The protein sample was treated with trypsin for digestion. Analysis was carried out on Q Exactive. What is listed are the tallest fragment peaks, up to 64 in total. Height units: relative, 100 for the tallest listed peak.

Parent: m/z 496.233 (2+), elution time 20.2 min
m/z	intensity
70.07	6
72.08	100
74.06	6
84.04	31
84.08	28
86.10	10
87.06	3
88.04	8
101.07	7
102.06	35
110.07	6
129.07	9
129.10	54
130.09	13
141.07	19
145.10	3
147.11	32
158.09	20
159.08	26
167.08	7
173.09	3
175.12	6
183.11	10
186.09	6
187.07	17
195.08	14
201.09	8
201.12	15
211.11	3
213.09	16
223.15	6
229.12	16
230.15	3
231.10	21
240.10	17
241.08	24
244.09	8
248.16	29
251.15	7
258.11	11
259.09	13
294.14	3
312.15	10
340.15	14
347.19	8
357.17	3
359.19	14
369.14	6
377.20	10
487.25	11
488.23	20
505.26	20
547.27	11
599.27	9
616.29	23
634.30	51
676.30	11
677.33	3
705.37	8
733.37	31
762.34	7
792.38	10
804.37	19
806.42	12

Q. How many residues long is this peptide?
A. Its length is 8 residues.

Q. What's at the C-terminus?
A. K (lysine).

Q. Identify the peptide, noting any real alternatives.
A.
* EEVEQETK	firm

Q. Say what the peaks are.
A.
- 72.08: imm(V)
- 74.06: imm(T)
- 84.04: imm(E-H2O)
- 84.08: imm(K-NH3)
- 101.07: imm(Q)
- 102.06: a1
- 129.10: y1-H2O
- 130.09: y1-NH3
- 147.11: y1
- 201.12: int EV-CO
- 211.11: int EV-H2O
- 229.12: int EV
- 230.15: y2-H2O
- 231.10: a2
- 240.10: int EQ-H2O
- 241.08: b2-H2O
- 248.16: y2
- 258.11: int EQ
- 259.09: b2
- 340.15: b3-H2O
- 357.17: int VEQ
- 359.19: y3-H2O
- 377.20: y3
- 487.25: y4-H2O
- 488.23: y4-NH3
- 505.26: y4
- 616.29: y5-H2O
- 634.30: y5
- 733.37: y6

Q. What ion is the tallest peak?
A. m/z 72.08 is due to imm(V), that is, the immonium ion of valine.